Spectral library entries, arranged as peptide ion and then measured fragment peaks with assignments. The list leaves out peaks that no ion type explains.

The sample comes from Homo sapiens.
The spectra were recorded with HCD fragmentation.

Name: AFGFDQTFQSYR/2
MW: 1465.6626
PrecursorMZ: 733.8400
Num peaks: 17
120.081 100 imm(F)
136.076 73 imm(Y)
175.119 60 y1
177.102 14 internal FG-CO
191.118 89 a2
205.097 15 internal FG
219.114 15 b2
276.135 50 b3
320.124 9 internal GFD
338.183 10 y2
425.214 41 y3
553.273 14 y4
700.342 62 y5
801.394 35 y6
896.390 12 b8-H2O
929.450 55 y7
1044.485 99 y8
How sure: very high

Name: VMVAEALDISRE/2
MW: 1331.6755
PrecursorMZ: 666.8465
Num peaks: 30
102.055 3 imm(E)
104.053 9 imm(M)
143.118 10 internal VA-CO
157.134 4 internal AL-CO
171.112 14 internal VA
173.128 22 internal IS-CO
183.114 4 internal IS-H2O
185.129 4 internal AL
201.087 9 internal AE
201.122 18 internal IS
203.121 93 a2
231.116 100 b2
272.124 8 internal AEA
287.137 2 y2-NH3
300.156 14 internal VAE
302.154 7 internal MVA
304.162 3 y2
330.185 19 b3
391.194 14 y3
401.222 7 b4
431.197 3 internal MVAE
504.276 25 y4
617.310 2 y11²⁺
619.306 36 y5
732.394 33 y6
803.427 53 y7
914.455 4 y8-H2O
932.471 43 y8
1003.505 81 y9
1102.572 65 y10
How sure: very high